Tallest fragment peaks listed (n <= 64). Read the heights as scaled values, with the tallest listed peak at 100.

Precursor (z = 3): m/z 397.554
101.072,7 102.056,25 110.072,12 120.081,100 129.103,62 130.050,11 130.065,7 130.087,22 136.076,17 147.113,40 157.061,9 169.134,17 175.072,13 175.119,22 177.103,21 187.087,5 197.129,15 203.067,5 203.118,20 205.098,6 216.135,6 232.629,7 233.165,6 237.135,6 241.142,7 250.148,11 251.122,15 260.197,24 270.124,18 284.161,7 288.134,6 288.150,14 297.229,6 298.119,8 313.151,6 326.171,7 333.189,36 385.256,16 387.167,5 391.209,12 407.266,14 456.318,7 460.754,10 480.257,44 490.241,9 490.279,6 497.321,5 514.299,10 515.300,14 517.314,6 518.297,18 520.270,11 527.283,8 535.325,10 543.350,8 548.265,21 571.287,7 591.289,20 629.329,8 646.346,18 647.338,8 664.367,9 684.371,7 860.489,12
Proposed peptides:
* DSKPVEQFLK (confident)
Explained intensity: 42%
Protein: Uncharacterized protein LOC116297793 (LOC116297793, A0A6P8IB26)
Location: 53-62
Residues the ladder does not order: D1-S2, P4-V5
Fragment ions:
mz,ion
101.072,Imm-Q
102.056,Imm-E
120.081,Imm-F
129.103,y1-H2O
130.087,y1-NH3
147.113,y1
175.072,a2
203.067,b2
260.197,y2
313.151,b3-H2O
326.171,internal-PVE
407.266,y3
517.314,y4-H2O
518.297,y4-NH3
527.283,b5
535.325,y4
647.338,y5-NH3
664.367,y5
860.489,y7

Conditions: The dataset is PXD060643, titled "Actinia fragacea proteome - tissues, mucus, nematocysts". organism=Actinia fragacea. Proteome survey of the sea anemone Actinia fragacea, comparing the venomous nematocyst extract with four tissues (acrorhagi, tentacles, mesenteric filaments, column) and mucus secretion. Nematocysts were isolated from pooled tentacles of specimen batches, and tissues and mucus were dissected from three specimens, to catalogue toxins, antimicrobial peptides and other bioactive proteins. The sample: extract: SDT buffer protein extract, trypsin digest. Protease for the digest: trypsin. Instrument: Q Exactive HF (fragmentation by HCD).